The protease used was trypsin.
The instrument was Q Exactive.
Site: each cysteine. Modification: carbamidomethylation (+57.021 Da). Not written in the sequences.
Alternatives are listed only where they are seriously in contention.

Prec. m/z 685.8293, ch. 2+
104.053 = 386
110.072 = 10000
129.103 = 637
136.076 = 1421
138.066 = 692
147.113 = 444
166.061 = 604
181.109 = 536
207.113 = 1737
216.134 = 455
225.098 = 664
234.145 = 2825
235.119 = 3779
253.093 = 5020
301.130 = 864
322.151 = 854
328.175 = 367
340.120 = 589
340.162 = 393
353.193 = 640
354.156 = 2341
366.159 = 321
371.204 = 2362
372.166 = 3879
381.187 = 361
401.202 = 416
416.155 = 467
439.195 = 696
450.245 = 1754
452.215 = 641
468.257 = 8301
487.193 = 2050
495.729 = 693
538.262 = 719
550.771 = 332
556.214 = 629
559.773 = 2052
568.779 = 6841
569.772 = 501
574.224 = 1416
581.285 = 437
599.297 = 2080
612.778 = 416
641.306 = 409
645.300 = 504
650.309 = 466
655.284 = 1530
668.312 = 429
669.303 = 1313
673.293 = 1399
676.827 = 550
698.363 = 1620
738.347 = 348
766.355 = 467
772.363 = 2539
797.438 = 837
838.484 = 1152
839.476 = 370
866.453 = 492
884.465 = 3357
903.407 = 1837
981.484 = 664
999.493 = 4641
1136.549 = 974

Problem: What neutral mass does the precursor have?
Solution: 1369.644 Da, found by subtracting 1.00728 from the m/z and multiplying the difference by 2.

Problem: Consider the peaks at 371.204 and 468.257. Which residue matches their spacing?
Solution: The distance between the peaks is 97.053, which fits the residue mass of proline (P), 97.053.

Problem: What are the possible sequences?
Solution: AYHDSVVMPHSK - 0.99

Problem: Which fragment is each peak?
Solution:
  104.053 imm M
  110.072 imm H
  129.103 y1-H2O
  136.076 imm Y
  147.113 y1
  207.113 a2
  216.134 y2-H2O
  225.098 internal HS
  234.145 y2
  235.119 internal PH
  253.093 internal HD
  301.130 internal YH
  322.151 internal PHS
  353.193 y3-H2O
  354.156 b3-H2O
  366.159 internal MPH
  371.204 y3
  372.166 b3
  401.202 internal DSVV
  416.155 internal YHD
  439.195 internal HDSV
  450.245 y4-H2O
  468.257 y4
  487.193 b4
  556.214 b5-H2O
  559.773 y10-H2O(2+)
  568.779 y10(2+)
  574.224 b5
  581.285 y5-H2O
  599.297 y5
  612.778 b11(2+)
  641.306 y11-H2O(2+)
  645.300 a6
  650.309 y11(2+)
  655.284 b6-H2O
  673.293 b6
  676.827 precursor-H2O(2+)
  698.363 y6
  772.363 b7
  797.438 y7
  866.453 y8-H2O
  884.465 y8
  903.407 b8
  981.484 y9-H2O
  999.493 y9
  1136.549 y10

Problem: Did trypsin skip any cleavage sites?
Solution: No site was missed.

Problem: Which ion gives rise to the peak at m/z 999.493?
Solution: The signal at m/z 999.493 corresponds to y9, namely the last 9 residues (DSVVMPHSK), charge 1+.

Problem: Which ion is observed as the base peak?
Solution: The identity of the m/z 110.072 peak is imm H: the immonium ion of histidine.

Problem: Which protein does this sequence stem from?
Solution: Small ribosomal subunit protein uS8 (rpsH, Q0RRQ7), residues 20 to 31.